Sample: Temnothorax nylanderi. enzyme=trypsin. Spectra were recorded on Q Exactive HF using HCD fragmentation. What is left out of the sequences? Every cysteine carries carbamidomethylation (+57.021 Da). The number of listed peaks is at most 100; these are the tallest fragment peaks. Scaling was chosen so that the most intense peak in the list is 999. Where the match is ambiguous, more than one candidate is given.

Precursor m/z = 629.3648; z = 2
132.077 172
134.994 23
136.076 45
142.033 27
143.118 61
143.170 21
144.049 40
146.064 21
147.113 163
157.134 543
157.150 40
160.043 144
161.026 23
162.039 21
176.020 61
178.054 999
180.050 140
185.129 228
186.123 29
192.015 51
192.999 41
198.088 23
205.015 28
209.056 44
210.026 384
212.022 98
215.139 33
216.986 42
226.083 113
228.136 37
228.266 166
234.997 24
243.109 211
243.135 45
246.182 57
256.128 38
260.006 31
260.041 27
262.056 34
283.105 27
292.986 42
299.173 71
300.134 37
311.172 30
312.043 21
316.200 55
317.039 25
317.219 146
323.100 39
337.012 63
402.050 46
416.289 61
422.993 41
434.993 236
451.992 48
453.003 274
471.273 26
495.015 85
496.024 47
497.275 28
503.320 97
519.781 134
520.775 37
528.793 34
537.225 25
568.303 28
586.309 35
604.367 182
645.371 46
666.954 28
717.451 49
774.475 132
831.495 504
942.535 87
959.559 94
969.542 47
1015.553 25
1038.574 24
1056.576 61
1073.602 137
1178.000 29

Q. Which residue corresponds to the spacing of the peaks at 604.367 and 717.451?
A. The peaks are 113.084 apart, matching leucine or isoleucine (L/I) with residue mass 113.084.

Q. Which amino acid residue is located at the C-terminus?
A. Lysine [K].

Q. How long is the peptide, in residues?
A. Number of residues: 13.

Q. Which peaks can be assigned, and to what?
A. 147.113 y1 +K, 246.182 y2 +V, 317.219 y3 +A, 416.289 y4 +V, 503.320 y5 +S, 604.367 y6 +T, 717.451 y7 +L, 774.475 y8 +G, 831.495 y9 +G, 959.559 y10 +Q, 1073.602 y11 +N, 185.129 b2 +AI, 299.173 b3 +N, 942.535 y10-NH3, 471.273 y10-H2O++, 1056.576 y11-NH3, 528.793 y11-NH3++, 157.134 a2, 228.136 int(GGL), 243.109 int(QGG), 300.134 int(NQG)

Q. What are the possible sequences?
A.
#1 AINQGGLTSVAVK (99%)

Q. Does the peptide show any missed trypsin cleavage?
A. No, none.

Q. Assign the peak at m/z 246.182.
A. The peak at m/z 246.182 is y2: the last 2 residues (VK), charge 1+.

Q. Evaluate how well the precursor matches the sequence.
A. The m/z should be 629.3617 in theory, so the error is +4.9 ppm.